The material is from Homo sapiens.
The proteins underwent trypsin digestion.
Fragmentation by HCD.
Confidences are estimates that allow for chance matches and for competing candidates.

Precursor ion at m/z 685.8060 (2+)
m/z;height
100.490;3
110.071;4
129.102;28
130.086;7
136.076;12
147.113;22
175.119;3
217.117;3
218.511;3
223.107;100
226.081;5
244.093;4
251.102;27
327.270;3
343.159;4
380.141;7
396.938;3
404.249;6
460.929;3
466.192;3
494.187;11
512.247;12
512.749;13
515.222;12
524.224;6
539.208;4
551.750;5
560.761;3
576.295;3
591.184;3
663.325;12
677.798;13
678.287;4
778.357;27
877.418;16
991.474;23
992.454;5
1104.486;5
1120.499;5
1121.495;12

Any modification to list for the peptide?
No.

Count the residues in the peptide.
Residue count: 12.

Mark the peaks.
129.102 y1-H2O
130.086 y1-NH3
136.076 imm Y
147.113 y1
223.107 a2
226.081 internal EN-H2O
244.093 internal EN
251.102 b2
343.159 internal ENV
380.141 b3
404.249 y3
466.192 a4
494.187 b4
551.750 y10-H2O++
560.761 y10++
576.295 y5
663.325 y6
778.357 y7
877.418 y8
991.474 y9
1120.499 y10

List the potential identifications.
SYENVDSGDKEK
Reliability: 99%
Lower-ranked matches: none